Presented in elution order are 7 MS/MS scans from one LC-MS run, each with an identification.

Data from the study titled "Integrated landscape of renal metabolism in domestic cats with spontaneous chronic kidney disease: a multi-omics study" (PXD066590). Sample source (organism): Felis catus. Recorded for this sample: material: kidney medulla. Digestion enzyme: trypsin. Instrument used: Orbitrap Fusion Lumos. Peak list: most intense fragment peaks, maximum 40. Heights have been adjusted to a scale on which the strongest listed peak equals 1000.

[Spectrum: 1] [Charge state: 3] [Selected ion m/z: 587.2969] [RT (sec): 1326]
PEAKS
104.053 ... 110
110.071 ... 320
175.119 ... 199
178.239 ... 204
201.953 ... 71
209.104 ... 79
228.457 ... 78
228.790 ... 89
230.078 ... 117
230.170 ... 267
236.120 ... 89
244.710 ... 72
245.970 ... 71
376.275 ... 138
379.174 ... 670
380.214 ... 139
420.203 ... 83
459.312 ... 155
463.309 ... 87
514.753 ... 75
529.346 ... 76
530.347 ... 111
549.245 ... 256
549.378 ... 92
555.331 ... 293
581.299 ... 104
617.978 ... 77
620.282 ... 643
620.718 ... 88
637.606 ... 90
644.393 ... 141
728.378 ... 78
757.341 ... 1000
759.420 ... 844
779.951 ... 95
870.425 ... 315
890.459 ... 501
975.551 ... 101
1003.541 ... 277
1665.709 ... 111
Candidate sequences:
1. K(+229.16)TANDMIHAENMR (confidence 0.99)
Molecular formula: C69[13C]4H123N22[15N]O23S2
Theoretical neutral mass: 1758.8708 Da
Intensity explained: 76%
Marked peaks: 104.053 [M immonium], 110.071 [H immonium], 175.119 [y1+], 209.104 [int(HA)], 230.078 [int(ND)], 230.170 [cleaved tag], 379.174 [y6++], 380.214 [b5++], 420.203 [y3+], 459.312 [b2+], 530.347 [b3+], 549.245 [y4+], 581.299 [parent-H2O+++], 620.282 [y5+], 644.393 [b4+], 757.341 [y6+], 759.420 [b5+], 870.425 [y7+], 890.459 [b6+], 975.551 [a7+], 1003.541 [b7+]

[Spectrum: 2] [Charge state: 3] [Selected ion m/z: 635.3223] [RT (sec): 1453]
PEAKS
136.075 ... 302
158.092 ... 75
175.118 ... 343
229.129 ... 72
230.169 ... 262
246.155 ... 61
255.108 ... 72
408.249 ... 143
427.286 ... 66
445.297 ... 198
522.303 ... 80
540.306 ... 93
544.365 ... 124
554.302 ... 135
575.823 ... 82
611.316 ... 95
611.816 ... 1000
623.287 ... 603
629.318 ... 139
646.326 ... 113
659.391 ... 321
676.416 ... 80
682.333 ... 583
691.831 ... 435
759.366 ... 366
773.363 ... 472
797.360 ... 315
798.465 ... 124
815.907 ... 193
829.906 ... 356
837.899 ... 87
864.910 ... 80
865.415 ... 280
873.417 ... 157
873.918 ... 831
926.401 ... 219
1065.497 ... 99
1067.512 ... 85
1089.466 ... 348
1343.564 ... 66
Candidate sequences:
1. (+229.16)-KSVDRYEDC(+57.02)YLAR (confidence 0.99)
Molecular formula: C79[13C]4H131N22[15N]O26S
Theoretical neutral mass: 1902.9461 Da
Intensity explained: 75%
Marked peaks: 136.075 [Y immonium], 158.092 [y1-NH3+], 175.118 [y1+], 229.129 [y2-NH3+], 230.169 [cleaved tag], 246.155 [y2+], 408.249 [b5++], 427.286 [b2-H2O+], 445.297 [b2+], 522.303 [y4+], 544.365 [b3+], 554.302 [b7++], 611.816 [b8++], 623.287 [y9++], 629.318 [parent-H2O+++], 659.391 [b4+], 682.333 [y5+], 691.831 [b9++], 773.363 [b10++], 797.360 [y6+], 798.465 [b5-NH3+], 829.906 [b11++], 865.415 [b12++], 926.401 [y7+], 1089.466 [y8+], 1343.564 [y10-NH3+]

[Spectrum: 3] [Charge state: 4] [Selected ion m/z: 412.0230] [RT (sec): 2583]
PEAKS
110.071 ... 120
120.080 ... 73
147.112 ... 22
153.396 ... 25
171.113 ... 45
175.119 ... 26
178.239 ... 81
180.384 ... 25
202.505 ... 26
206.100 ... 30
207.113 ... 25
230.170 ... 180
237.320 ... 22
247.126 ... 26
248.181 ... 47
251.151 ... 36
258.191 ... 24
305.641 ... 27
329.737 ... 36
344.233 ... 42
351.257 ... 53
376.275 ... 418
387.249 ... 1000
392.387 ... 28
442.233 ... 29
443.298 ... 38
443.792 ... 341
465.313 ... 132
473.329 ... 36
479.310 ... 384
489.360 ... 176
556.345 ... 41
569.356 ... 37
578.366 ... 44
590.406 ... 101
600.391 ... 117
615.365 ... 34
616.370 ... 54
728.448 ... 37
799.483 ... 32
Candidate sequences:
1. (+229.16)-AK(+229.16)DIAPTLK(+229.16) with an M+1 precursor (confidence 0.99)
Molecular formula: C67[13C]12H137N14[15N]3O19
Theoretical neutral mass: 1643.0590 Da
Intensity explained: 67%
Marked peaks: 230.170 [cleaved tag], 329.737 [b2++], 344.233 [y4++], 376.275 [y1+], 387.249 [b3++], 443.792 [b4++], 479.310 [b5++], 489.360 [y2+], 569.356 [b7-H2O++], 590.406 [y3+]

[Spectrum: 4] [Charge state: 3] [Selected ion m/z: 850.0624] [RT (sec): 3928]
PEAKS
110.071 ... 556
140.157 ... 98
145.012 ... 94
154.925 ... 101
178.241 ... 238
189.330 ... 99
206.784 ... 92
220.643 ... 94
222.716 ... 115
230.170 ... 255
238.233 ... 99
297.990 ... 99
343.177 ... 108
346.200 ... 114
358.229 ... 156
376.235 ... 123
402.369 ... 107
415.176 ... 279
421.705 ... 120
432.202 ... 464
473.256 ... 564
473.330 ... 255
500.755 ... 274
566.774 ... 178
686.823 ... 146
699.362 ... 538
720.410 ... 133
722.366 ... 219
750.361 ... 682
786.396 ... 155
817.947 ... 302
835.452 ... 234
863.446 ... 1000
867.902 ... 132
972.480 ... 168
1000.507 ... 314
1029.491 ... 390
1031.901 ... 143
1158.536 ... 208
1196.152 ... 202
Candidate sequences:
1. (+229.16)-QN(+0.98)GGYIHC(+57.02)TQEGWSPAVPC(+57.02)R with an M+1 precursor (confidence 0.90)
Molecular formula: C106[13C]4H164N31[15N]O34S2
Theoretical neutral mass: 2546.1634 Da
Intensity explained: 67%
Marked peaks: 110.071 [H immonium], 230.170 [cleaved tag], 358.229 [b1+], 415.176 [y3-NH3+], 432.202 [y3+], 473.256 [b2+], 500.755 [b7++], 699.362 [y6+], 722.366 [a5+], 750.361 [b5+], 786.396 [y7+], 835.452 [a6+], 863.446 [b6+], 972.480 [y8+], 1000.507 [b7+], 1029.491 [y9+], 1158.536 [y10+]

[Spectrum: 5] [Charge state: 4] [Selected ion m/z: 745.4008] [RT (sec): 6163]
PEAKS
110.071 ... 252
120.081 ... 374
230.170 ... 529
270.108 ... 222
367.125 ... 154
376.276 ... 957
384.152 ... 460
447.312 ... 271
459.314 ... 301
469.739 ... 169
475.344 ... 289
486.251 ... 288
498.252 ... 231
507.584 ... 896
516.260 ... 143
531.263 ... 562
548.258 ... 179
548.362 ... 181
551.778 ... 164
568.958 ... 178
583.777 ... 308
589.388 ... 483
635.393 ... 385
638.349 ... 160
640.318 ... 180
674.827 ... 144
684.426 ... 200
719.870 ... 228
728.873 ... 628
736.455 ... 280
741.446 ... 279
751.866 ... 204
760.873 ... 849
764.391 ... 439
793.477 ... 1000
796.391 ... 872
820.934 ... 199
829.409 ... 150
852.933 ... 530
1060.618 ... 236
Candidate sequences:
1. K(+229.16)TPQGPPEIYSDTQFPSLQSTAK(+229.16) (confidence 0.85)
2. (+229.16)-KTPQGPPEIYSDTQFPSLQSTAK(+229.16) (confidence 0.05)
These differ only in where the modification sits.
Molecular formula: C128[13C]8H214N30[15N]2O42
Theoretical neutral mass: 2977.5802 Da
Intensity explained: 26%
Marked peaks (best match): 120.081 [F immonium], 230.170 [cleaved tag], 376.276 [y1+], 447.312 [y2+], 459.314 [b2+], 548.362 [y3+], 635.393 [y4+], 684.426 [b4+], 741.446 [b5+], 1060.618 [y8+]

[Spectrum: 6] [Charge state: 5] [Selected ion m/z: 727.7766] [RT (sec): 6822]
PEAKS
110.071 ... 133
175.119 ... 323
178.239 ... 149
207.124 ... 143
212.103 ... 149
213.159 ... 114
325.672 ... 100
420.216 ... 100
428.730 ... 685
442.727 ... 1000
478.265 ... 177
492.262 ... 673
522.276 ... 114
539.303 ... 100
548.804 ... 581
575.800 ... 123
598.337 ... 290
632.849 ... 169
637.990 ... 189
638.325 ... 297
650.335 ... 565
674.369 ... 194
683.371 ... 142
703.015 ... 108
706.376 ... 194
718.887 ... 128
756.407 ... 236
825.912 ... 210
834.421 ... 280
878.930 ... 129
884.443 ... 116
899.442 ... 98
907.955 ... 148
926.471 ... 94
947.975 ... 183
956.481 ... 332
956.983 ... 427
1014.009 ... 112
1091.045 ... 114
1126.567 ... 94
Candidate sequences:
1. (+229.16)-EYQPHVIVSTAGPNPFSTLTDRELEEYRR with an M+1 precursor (confidence 0.85)
2. another sequence or form (confidence 0.15)
Molecular formula: C158[13C]4H250N43[15N]O51
Theoretical neutral mass: 3632.8426 Da
Intensity explained: 74%
Marked peaks: 110.071 [H immonium], 175.119 [y1+], 212.103 [int(PN)], 213.159 [int(VI)], 442.727 [b5++], 492.262 [b6++], 522.276 [b2+], 548.804 [b7++], 575.800 [y8++], 598.337 [b8++], 632.849 [b9-H2O++], 637.990 [y15+++], 638.325 [y15+++ isotope], 650.335 [b3+], 683.371 [b10-H2O++], 718.887 [b11-H2O++], 756.407 [b12++], 825.912 [y13-NH3++], 834.421 [y13++], 884.443 [b5+], 899.442 [y14-NH3++], 907.955 [y14++], 947.975 [y15-NH3++], 956.481 [y15++], 956.983 [y15++ isotope]

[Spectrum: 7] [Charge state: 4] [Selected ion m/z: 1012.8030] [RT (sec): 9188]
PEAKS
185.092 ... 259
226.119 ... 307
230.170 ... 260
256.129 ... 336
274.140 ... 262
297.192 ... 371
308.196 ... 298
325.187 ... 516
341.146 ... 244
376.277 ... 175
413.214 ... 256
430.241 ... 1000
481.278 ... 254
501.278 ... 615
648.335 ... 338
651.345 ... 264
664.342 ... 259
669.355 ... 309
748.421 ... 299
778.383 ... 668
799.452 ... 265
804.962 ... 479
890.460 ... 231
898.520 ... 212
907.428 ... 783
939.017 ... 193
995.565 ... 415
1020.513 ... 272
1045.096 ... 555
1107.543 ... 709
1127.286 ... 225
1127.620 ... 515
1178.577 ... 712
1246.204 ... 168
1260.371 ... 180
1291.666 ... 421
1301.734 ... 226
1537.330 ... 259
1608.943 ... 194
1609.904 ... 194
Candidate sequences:
1. TTAAPAGVPPLPQDLEFTK(+229.16)LPNGLVIASLENYAPASR (confidence 0.90)
Molecular formula: C181[13C]4H296N45[15N]O55
Theoretical neutral mass: 4047.1884 Da
Intensity explained: 70%
Marked peaks: 185.092 [b2-H2O+], 226.119 [int(PQ)], 230.170 [cleaved tag], 256.129 [b3-H2O+], 274.140 [b3+], 308.196 [int(PPL)], 325.187 [int(LPN)], 341.146 [int(PQD)], 413.214 [y4-NH3+], 430.241 [y4+], 481.278 [int(PNGLV)], 501.278 [y5+], 648.335 [int(PPLPQD)], 651.345 [b8-H2O+], 664.342 [y6+], 669.355 [b8+], 778.383 [y7+], 907.428 [y8+], 1020.513 [y9+], 1107.543 [y10+], 1127.286 [y29+++], 1127.620 [y29+++ isotope], 1178.577 [y11+], 1291.666 [y12+]